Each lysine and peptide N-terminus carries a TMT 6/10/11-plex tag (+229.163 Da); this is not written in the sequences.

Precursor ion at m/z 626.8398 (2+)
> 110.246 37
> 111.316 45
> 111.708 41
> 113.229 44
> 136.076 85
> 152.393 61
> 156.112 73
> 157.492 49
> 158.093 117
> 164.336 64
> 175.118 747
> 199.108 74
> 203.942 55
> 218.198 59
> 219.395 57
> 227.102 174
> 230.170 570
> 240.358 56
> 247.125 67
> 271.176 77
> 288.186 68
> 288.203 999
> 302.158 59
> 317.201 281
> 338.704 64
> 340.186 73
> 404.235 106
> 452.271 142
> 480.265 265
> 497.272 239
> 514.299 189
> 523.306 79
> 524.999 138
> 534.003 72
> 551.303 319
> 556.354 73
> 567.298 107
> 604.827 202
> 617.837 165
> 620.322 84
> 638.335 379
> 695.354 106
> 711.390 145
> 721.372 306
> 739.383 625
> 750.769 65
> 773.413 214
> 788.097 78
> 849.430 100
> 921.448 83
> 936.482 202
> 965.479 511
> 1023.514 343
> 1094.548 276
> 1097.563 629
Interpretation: SYASTPELR
Confidence: 0.99
Monoisotopic mass: 1251.6662 Da
Cleavages seen: 7 of 8
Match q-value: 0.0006
Observed mass: 1251.665 Da
Stretches of unproven order: P6-E7
Interpreted peaks: 288.20 is y2, 175.12 is y1, 739.38 is b5, 230.17 is tag ion, 965.48 is b7, 638.34 is b4, 551.30 is b3, 721.37 is b5-H2O, 317.20 is b1, 480.27 is b2, 497.27 is y4-NH3, 773.41 is y7, 936.48 is y8, 514.30 is y4, 227.10 is internal-PE, 617.84 is precursor-H2O²⁺, 711.39 is a5, 452.27 is a2, 158.09 is y1-NH3, 136.08 is immonium Y, 620.32 is b4-H2O, 523.31 is a3, 271.18 is y2-NH3, 199.11 is internal-TP, 340.19 is internal-PEL

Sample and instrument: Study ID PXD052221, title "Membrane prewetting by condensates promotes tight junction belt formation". Organism: Canis lupus familiaris. Digestion enzyme: trypsin. Which instrument? Orbitrap Fusion Lumos.